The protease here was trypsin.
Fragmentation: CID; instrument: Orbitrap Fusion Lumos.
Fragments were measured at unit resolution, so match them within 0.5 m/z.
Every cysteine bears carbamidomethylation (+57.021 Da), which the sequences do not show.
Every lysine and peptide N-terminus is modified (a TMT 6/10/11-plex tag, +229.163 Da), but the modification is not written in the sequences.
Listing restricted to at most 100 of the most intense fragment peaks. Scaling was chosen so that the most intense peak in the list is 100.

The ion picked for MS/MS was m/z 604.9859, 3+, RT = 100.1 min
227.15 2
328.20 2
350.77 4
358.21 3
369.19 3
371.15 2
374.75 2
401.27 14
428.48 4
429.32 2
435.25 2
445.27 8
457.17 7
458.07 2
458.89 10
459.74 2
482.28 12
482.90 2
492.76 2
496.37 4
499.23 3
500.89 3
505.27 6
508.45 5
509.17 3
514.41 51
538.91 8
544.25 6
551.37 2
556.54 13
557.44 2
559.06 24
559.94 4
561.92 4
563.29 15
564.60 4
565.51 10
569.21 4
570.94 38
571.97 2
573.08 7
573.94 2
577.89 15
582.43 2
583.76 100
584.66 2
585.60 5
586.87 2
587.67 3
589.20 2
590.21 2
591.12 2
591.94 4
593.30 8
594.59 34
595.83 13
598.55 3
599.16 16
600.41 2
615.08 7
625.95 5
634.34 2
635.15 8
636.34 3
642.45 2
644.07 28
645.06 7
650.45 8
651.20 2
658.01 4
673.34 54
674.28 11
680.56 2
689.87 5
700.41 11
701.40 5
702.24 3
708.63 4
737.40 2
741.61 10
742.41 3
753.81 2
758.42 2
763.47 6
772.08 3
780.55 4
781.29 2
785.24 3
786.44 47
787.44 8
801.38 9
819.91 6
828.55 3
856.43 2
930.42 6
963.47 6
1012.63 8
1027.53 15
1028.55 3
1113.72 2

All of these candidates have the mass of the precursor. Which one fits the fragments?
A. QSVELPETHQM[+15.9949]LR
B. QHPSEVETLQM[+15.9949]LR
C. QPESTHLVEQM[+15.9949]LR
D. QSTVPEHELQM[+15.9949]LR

A, sequence QSVELPETHQM[+15.9949]LR.

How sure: 99%
Ions assigned: 673.34 = b4 | 514.41 = y8(2+) | 786.44 = b5 | 570.94 = y9(2+) | 599.16 = p-H2O(3+) | 1027.53 = y8 | 563.29 = y4 | 401.27 = y6(2+) | 674.28 = b4 13C | 700.41 = y5 | 801.38 = y6 | 635.15 = y10(2+) | 1012.63 = b7 | 787.44 = b5 13C | 445.27 = b2 | 544.25 = b3 | 763.47 = b11(2+) | 930.42 = y7 | 819.91 = b12(2+) | 701.40 = y5 13C | 689.87 = b10(2+) | 358.21 = b1 | 1028.55 = y8 13C | 435.25 = y3